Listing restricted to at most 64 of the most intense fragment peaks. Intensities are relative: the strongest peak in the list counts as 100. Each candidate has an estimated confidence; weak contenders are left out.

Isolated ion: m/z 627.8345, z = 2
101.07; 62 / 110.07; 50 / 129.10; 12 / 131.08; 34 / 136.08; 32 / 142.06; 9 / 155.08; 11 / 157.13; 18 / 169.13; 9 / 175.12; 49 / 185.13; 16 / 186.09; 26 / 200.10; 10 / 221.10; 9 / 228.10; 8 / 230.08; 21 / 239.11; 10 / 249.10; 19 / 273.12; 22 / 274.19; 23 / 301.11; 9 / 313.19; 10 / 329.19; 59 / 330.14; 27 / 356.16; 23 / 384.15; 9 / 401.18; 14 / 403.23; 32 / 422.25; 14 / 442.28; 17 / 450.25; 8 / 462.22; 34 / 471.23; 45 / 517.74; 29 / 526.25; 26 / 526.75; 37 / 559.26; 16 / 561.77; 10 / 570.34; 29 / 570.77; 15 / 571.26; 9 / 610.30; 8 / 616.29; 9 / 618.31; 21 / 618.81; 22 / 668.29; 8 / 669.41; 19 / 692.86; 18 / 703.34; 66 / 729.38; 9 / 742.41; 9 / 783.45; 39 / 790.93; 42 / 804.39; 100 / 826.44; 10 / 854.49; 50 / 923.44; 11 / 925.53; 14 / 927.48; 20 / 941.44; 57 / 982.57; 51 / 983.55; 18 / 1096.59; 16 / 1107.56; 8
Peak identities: 175.12: y1 +R, 329.19: y3 +PG, 442.28: y4 +L, 570.34: y5 +Q, 669.41: y6 +V, 783.45: y7 +N, 854.49: y8 +A, 925.53: y9 +A, 1096.59: y11 +NG, 273.12: b2 +(+57.02)-TN, 330.14: b3 +G, 401.18: b4 +A, 384.15: b4-NH3, 131.08: a1, 200.10: int(GAA), 101.07: immonium Q
Match: (+57.02)-TNGAANVQLPGR
P(correct): 85%
Modified residues: carbamidomethylation on the N-terminus
Elemental formula: C51H87N19O18
Share of listed intensity explained: 30%
Order taken from the database: P10-G11

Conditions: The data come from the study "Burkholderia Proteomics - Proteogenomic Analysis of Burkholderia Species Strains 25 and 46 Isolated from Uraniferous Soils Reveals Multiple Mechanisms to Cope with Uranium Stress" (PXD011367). The sample under study is from Burkholderia sp. H5.7(2011). Experimental condition: strain: SRS-46; genome: SAMN08567954; material: cells; treatment: untreated (no uranium); dose: 0 µM uranium; time: 1 day; medium: 4 M medium with 0.04% yeast extract. Digestion was done with trypsin. MS instrument: Q Exactive.